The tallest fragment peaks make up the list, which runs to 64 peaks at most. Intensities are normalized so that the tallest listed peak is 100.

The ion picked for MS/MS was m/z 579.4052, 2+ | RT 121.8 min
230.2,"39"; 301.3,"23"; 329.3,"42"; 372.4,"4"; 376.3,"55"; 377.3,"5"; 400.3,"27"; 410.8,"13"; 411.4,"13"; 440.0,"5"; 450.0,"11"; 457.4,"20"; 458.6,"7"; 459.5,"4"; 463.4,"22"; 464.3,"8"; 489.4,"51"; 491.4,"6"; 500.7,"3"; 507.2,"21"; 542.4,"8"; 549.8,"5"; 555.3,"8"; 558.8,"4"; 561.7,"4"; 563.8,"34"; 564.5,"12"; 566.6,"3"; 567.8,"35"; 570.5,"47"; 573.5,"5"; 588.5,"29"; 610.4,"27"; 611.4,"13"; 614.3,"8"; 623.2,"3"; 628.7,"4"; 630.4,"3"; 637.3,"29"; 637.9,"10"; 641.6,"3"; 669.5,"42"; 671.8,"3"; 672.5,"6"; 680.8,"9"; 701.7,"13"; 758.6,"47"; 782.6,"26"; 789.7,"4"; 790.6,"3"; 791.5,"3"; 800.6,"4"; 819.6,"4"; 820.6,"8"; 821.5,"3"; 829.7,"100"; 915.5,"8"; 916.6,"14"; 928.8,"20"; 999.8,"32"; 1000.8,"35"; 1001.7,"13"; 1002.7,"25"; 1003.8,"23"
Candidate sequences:
1) [TMT6plex]-VAGLVLK[TMT6plex] (99%)
Mods: a TMT 6/10/11-plex tag on the N-terminus and a TMT 6/10/11-plex tag on K7
Molecular formula: C49[13C]8H102N10[15N]2O12
Calculated mass: 1156.7949 Da
Mass error: +0.8 ppm
Bonds covered: 6 of 6
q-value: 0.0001
Protein: LisH domain-containing protein ARMC9 (ARMC9, Q7Z3E5)
Species: Homo sapiens
Precursor neutral mass: 1156.796 Da
Order taken from the database: none
Peak labels: {"829.7": "y6", "376.3": "y1", "489.4": "y2", "758.6": "y5", "669.5": "b5", "329.3": "b1", "588.5": "y3", "400.3": "b2", "782.6": "b6", "301.3": "a1", "457.4": "b3", "701.7": "y4", "542.4": "a4", "377.3": "y1 iso1", "372.4": "a2", "641.6": "a5"}

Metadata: Organism(s): Homo sapiens. The sample: run type: fraction series; strain: Jurkat; material: cells; health: T-cell acute lymphoblastic leukemia cell line; time: 4 hours; tmt channels: vehicle (DMSO) x3, ALV1 1 µM, ALV2 1 µM; fraction: 14. Protein digestion was performed with trypsin. Instrument: Orbitrap Fusion Lumos, CID. Fragment m/z values are accurate only to about 0.5.